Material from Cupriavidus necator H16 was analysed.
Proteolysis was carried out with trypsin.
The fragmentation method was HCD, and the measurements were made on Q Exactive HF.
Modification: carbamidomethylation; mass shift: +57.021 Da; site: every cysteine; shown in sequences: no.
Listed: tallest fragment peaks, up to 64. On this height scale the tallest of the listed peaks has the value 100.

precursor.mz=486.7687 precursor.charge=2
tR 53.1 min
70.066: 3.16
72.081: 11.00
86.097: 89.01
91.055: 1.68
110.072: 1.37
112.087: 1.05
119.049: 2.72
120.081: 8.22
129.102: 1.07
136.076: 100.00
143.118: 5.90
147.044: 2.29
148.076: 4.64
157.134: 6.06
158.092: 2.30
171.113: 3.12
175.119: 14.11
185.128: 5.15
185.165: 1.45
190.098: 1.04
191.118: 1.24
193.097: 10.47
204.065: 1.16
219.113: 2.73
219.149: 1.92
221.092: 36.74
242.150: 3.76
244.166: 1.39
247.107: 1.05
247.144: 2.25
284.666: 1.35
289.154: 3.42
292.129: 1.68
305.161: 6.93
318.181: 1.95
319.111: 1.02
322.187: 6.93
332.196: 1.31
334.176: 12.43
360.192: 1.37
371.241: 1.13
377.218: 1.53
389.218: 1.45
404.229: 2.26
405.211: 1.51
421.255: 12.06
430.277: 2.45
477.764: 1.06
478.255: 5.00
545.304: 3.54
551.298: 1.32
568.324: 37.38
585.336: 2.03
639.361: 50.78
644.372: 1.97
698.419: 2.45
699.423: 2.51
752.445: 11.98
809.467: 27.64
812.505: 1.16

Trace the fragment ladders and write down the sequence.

The precursor m/z of 486.7687 at charge 2+ translates to a neutral mass of 971.523 Da.

y ions in order from the C-terminus, measured from water plus a proton (19.018):
y1 175.119: +156.101 = R
y2 322.187: +147.068 = F
y3 421.255: +99.068 = V
y4 568.324: +147.069 = F
y5 639.361: +71.037 = A
y6 752.445: +113.084 = L/I
y7 809.467: +57.022 = G
Subtract the last y ion from the whole peptide (MH+): 163.06 = Y

b fragments, read from the N-terminus, starting with one proton (1.007):
b2 221.092: +220.085 = a gap that may be G + Y (this step gives no order)
b3 334.176: +113.084 = L/I
b4 405.211: +71.035 = A

The peptide comes out as YGLAFVFR, calculated mass 971.523 Da. The mass differences alone cannot distinguish L from I.

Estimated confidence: very high
Marked peaks:
  136.076 Y immonium
  86.097 L/I immonium
  639.361 y5
  568.324 y4
  221.092 b2
  809.467 y7
  175.119 y1
  334.176 b3
  421.255 y3
  752.445 y6
  72.081 V immonium
  193.097 a2
  120.081 F immonium
  305.161 y2-NH3
  322.187 y2
  157.134 int(LA-CO)
  143.118 int(GL-CO)
  185.128 int(LA)
  478.255 p-NH3(2+)
  242.150 int(GLA)
  171.113 int(GL)
  219.113 int(AF)
  158.092 y1-NH3
  404.229 y3-NH3
  247.144 int(FV)
  318.181 int(AFV)
  219.149 int(FV-CO)
  377.218 a4
  405.211 b4
  389.218 int(GLAF)
  284.666 y4(2+)
  551.298 y4-NH3
  332.196 int(LAF)
  191.118 int(AF-CO)
  477.764 p-H2O(2+)
  112.087 R-NH3 immonium
Probably co-isolated: SREVLLLVDALAR [z=3] - y4 430.277, y5 545.304, b5 585.336, y6 644.372, b6 698.419